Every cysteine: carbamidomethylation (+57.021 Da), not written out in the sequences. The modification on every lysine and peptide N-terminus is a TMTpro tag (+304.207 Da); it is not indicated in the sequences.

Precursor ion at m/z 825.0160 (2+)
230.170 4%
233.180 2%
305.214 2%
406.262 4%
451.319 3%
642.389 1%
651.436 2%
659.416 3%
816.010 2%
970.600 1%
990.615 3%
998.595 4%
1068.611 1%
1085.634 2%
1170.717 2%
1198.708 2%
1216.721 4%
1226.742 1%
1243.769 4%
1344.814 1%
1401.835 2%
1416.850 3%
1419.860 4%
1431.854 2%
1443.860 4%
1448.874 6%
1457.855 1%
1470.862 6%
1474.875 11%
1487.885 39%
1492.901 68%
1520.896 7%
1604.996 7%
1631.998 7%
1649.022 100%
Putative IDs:
  TPRPIESLK	fairly confident, 90%
Modified residues: only the fixed ones
Share of listed intensity explained: 43%
Bond coverage: 5 of 8
Source protein: Titin (TTN, A0A9F5I8Y1)
Protein positions: 6955-6963
Residues the ladder does not order: P2-R3, P4-E6
Marked peaks: intact tag = 305.214, b1 = 406.262, y1 = 451.319, b3-NH3 = 642.389, y3 = 651.436, b3 = 659.416, parent-H2O++ = 816.010, a6 = 970.600, y6 = 990.615, b6 = 998.595, b7 = 1085.634, a8 = 1170.717, b8 = 1198.708, y8-NH3 = 1226.742, y8 = 1243.769, parent = 1649.022

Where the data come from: The sample was sourced from Python bivittatus. Experimental condition: material: heart ventricle tissue; mixed: pooled feeding timepoints (TMT multiplex). Digestion protease: trypsin. Data were collected on Q Exactive HF-X. Fragment peaks have been charge-reduced to 1+ wherever their charge could be determined.